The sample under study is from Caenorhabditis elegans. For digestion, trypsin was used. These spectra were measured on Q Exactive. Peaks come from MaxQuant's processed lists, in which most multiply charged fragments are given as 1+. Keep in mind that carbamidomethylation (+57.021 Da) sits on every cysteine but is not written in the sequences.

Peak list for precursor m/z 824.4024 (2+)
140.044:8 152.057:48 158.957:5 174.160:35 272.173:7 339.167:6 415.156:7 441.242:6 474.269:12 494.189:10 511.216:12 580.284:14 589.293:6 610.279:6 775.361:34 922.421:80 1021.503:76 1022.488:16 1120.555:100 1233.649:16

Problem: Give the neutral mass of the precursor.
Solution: 1646.790 Da, calculated as (m/z − 1.00728) × 2.

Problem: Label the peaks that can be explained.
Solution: y10 (1120.555) | y8 (922.421) | y9 (1021.503) | y7 (775.361) | y11 (1233.649) | b5-17 (511.216) | y4 (474.269) | y2 (272.173) | b4 (415.156) | y5 (589.293) | b6-17 (610.279)

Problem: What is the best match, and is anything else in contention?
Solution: GDNQLVVFADDTTPR
Reliability: 99%

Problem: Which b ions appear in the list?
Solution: b4.

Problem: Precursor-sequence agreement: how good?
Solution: Using the theoretical m/z of 824.4023, one obtains an error of +0.1 ppm.

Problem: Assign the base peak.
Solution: Peak m/z 1120.555 -> y10: the last 10 residues (VVFADDTTPR), charge 1+.